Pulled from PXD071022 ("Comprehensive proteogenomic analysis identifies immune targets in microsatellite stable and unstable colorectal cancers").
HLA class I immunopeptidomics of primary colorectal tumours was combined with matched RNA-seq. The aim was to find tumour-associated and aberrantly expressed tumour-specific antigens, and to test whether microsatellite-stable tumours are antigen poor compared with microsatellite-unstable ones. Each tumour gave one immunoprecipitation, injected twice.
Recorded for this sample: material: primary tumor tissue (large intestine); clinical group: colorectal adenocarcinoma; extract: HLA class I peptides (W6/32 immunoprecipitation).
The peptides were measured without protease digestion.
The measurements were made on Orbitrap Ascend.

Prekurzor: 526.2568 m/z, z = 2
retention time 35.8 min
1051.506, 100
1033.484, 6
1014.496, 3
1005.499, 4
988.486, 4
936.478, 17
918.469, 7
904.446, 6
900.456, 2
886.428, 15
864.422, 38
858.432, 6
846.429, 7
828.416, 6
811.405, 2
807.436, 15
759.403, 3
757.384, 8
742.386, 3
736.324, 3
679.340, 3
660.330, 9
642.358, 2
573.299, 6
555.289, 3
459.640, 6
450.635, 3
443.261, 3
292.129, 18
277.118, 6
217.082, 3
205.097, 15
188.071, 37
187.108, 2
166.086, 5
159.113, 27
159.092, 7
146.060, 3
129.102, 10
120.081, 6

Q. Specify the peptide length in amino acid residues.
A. The peptide is 8 residues long.

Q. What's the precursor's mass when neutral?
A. 1050.499 Da, from (m/z − 1.00728) × 2.

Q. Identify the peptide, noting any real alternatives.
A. DEKRVEEF
Match probability: 0.99

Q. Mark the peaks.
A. {"1051.506": "precursor", "936.478": "y7", "807.436": "y6", "886.428": "b7", "757.384": "b6", "918.469": "y7-H2O", "277.118": "y2-H2O", "120.081": "imm(F)", "858.432": "a7", "166.086": "y1", "217.082": "a2", "679.340": "y5"}

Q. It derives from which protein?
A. Isocitrate dehydrogenase [NADP] cytoplasmic (IDH1, O75874), residues 79 to 86.

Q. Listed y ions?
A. y1, y5, y6 and y7.

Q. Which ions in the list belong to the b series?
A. b6 and b7.